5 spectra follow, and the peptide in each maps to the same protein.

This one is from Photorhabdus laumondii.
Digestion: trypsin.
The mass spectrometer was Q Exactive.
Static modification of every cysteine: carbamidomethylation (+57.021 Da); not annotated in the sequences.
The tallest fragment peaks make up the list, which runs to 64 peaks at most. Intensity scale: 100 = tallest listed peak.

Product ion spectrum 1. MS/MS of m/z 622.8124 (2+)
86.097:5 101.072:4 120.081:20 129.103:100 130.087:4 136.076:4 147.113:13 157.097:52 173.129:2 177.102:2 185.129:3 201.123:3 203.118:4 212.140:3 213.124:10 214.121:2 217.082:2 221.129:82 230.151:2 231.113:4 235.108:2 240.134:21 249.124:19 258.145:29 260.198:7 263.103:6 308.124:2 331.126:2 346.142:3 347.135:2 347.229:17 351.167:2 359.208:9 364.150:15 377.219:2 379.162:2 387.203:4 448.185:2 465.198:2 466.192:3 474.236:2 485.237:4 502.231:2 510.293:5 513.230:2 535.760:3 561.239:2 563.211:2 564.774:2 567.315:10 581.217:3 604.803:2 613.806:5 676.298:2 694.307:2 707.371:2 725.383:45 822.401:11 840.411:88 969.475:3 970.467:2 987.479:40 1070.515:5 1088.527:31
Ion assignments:
147.113  y1+
260.198  y2+
347.229  y3+
510.293  y4+
567.315  y5+
725.383  y7+
840.411  y8+
987.479  y9+
1088.527  y10+
157.097  b2+
258.145  b3+
130.087  y1-NH3+
707.371  y7-H2O+
822.401  y8-H2O+
969.475  y9-H2O+
485.237  y9-H2O++
1070.515  y10-H2O+
535.760  y10-H2O++
240.134  b3-H2O+
387.203  b4-H2O+
502.231  b5-H2O+
129.103  a2+
230.151  a3+
613.806  precursor-H2O++
173.129  VT-CO internal
201.123  VT internal
217.082  DT internal
221.129  TF-CO internal
231.113  TF-H2O internal
235.108  FD-CO internal
249.124  TF internal
263.103  FD internal
308.124  GYS internal
331.126  DTGG internal
346.142  TFD-H2O internal
364.150  TFD internal
379.162  TGGY internal
465.198  TFDT internal
86.097  immonium L/I
120.081  immonium F
136.076  immonium Y
970.467  y9-H2O+ 13C
Call: GVTFDTGGYSLK
Match confidence: very strong

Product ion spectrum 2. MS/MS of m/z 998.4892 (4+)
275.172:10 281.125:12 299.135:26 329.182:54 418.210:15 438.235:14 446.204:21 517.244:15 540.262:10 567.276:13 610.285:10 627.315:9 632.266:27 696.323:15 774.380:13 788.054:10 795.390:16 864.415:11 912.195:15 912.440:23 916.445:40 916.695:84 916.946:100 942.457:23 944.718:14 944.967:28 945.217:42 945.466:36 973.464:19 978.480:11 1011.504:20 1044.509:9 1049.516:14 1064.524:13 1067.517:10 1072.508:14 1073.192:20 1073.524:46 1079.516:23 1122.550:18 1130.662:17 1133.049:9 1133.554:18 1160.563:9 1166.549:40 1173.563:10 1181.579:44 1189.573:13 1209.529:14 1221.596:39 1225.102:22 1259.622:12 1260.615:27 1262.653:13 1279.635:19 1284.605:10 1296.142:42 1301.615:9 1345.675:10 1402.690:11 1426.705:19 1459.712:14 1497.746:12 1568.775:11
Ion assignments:
275.172  y2+
438.235  y3+
567.276  y4+
696.323  y5+
795.390  y6+
942.457  y7+
1079.516  y8+
540.262  y8++
1166.549  y9+
1279.635  y10+
1426.705  y11+
1497.746  y12+
1568.775  y13+
978.480  y18++
1064.524  y20++
1133.049  y21++
1181.579  y22++
788.054  y22+++
1225.102  y23++
1260.615  y24++
1296.142  y25++
864.415  y25+++
1345.675  y26++
1402.690  y27++
1459.712  y28++
1049.516  y30+++
1073.192  y31+++
1221.596  y35+++
916.445  y35++++
944.718  y36++++
329.182  b3+
627.315  b6+
774.380  b7+
1073.524  b10+
1301.615  b12+
610.285  b6-NH3+
281.125  PSN-H2O internal
299.135  PSN internal
446.204  PSNF internal
517.244  PSNFA internal
632.266  PSNFAD internal
916.695  y35++++ 13C
916.946  y35++++ 13C2
944.967  y36++++ 13C
945.217  y36++++ 13C2
945.466  y36++++ 13C3
1133.554  y21++ 13C
Call: SQLPSNFADLNNVAASPHTAGASTAAAFLSHFVEEYQK
Match confidence: very strong

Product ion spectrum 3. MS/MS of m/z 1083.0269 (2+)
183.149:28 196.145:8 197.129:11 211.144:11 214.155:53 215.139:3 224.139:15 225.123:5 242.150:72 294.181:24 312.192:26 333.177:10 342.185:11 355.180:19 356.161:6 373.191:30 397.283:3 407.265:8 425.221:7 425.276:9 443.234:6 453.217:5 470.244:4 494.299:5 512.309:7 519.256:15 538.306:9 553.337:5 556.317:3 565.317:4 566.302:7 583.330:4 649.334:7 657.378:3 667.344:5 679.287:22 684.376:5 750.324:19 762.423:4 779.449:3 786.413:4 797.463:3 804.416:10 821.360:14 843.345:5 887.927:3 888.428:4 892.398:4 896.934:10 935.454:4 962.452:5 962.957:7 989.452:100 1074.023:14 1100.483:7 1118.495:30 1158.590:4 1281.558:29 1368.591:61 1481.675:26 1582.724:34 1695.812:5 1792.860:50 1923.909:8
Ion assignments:
333.177  y3+
519.256  y4+
679.287  y5+
750.324  y6+
821.360  y7+
892.398  y8+
989.452  y9+
1118.495  y10+
1281.558  y11+
1368.591  y12+
1481.675  y13+
1582.724  y14+
1695.812  y15+
1792.860  y16+
896.934  y16++
1923.909  y17+
962.452  y17++
242.150  b2+
373.191  b3+
470.244  b4+
583.330  b5+
684.376  b6+
797.463  b7+
1100.483  y10-H2O+
887.927  y16-H2O++
888.428  y16-NH3++
224.139  b2-H2O+
225.123  b2-NH3+
355.180  b3-H2O+
356.161  b3-NH3+
453.217  b4-NH3+
565.317  b5-H2O+
566.302  b5-NH3+
667.344  b6-NH3+
779.449  b7-H2O+
1158.590  b10-H2O+
214.155  a2+
1074.023  precursor-H2O++
183.149  PI-CO internal
197.129  IT-H2O internal
211.144  PI internal
215.139  IT internal
294.181  PIT-H2O internal
312.192  PIT internal
342.185  IMP internal
425.276  PITL internal
443.234  MPIT internal
512.309  PITLS internal
962.957  y17++ 13C
Call: QIMPITLSYEPAAACWGEK
Match confidence: very strong

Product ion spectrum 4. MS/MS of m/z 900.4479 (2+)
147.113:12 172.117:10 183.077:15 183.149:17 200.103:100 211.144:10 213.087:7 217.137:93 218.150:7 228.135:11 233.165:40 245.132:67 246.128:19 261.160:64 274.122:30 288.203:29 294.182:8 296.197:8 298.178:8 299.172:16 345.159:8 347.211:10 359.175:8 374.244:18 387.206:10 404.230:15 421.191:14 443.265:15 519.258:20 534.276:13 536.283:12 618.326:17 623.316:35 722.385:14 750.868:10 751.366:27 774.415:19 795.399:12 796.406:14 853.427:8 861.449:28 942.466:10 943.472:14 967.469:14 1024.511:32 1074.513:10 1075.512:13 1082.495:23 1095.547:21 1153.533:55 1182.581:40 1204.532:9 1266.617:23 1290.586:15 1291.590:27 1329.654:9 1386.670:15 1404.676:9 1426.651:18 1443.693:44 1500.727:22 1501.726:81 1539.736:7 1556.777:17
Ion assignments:
147.113  y1+
294.182  y2+
536.283  y5+
623.316  y6+
722.385  y7+
853.427  y8+
967.469  y9+
1082.495  y10+
1153.533  y11+
1266.617  y12+
1426.651  y13+
1539.736  y14+
261.160  b2+
374.244  b3+
534.276  b4+
347.211  y3-H2O+
519.258  y5-NH3+
233.165  a2+
345.159  CIA internal
387.206  LCI internal
421.191  FLC internal
Call: LFLCIADNMVSGNAFK
Match confidence: very strong

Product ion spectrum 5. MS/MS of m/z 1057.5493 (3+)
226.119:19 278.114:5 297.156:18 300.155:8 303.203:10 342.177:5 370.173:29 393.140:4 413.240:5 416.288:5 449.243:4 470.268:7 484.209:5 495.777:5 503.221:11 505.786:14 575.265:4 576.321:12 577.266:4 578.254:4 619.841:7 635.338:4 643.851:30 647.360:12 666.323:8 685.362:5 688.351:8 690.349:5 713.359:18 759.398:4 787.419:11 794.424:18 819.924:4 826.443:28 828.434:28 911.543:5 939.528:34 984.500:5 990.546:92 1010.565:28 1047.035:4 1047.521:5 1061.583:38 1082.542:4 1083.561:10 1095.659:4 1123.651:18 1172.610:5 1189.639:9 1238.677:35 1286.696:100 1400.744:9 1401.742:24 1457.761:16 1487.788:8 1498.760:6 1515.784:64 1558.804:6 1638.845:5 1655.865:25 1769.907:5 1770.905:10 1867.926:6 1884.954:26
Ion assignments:
303.203  y3+
416.288  y4+
576.321  y5+
647.360  y6+
794.424  y7+
990.546  y9+
495.777  y9++
1061.583  y10+
1189.639  y11+
1286.696  y12+
643.851  y12++
1400.744  y13+
1457.761  y14+
1558.804  y15+
1655.865  y16+
828.434  y16++
1769.907  y17+
503.221  b5+
713.359  b7+
826.443  b8+
939.528  b9+
470.268  b9++
1010.565  b10+
505.786  b10++
1123.651  b11+
1238.677  b12+
619.841  b12++
1401.742  b13+
1515.784  b14+
1770.905  b17+
1884.954  b18+
1172.610  y11-NH3+
635.338  y12-NH3++
1638.845  y16-NH3+
819.924  y16-NH3++
1498.760  b14-NH3+
1867.926  b18-NH3+
1082.542  b21-NH3++
685.362  a7+
911.543  a9+
1095.659  a11+
1487.788  a14+
226.119  PQ internal
278.114  YN internal
297.156  PQA internal
300.155  ALD internal
370.173  NPTG internal
393.140  DYN internal
413.240  LALD internal
575.265  PVFAC internal
688.351  PVFACL internal
Call: GSSRDPILLALDYNPTGNPQAPVFACLVGK
Match confidence: very strong

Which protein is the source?
Peptidase B (pepB, Q7N231).

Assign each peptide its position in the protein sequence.
QIMPITLSYEPAAACWGEK (4-22), GSSRDPILLALDYNPTGNPQAPVFACLVGK (167-196), GVTFDTGGYSLK (197-208), LFLCIADNMVSGNAFK (244-259), SQLPSNFADLNNVAASPHTAGASTAAAFLSHFVEEYQK (354-391).

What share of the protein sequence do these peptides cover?
115 of the 431 residues, or 27%.